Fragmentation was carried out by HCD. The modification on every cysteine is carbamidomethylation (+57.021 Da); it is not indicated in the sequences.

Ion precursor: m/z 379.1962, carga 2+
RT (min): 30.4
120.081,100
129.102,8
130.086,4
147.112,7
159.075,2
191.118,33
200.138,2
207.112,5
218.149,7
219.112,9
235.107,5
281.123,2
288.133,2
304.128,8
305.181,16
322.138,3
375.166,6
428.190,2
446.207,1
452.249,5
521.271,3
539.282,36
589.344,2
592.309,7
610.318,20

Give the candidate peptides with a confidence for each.
FASFSAK
Confidence: almost certain, 99%

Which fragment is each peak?
120.08 = immonium F; 539.28 = y5+; 191.12 = a2+; 610.32 = y6+; 305.18 = y3+; 219.11 = b2+; 304.13 = internal SFS-H2O; 129.10 = y1-H2O+; 147.11 = y1+; 592.31 = y6-H2O+; 218.15 = y2+; 452.25 = y4+; 207.11 = internal SF-CO; 235.11 = internal SF; 130.09 = y1-NH3+; 322.14 = internal SFS; 521.27 = y5-H2O+; 200.14 = y2-H2O+; 288.13 = b3-H2O+; 159.08 = internal AS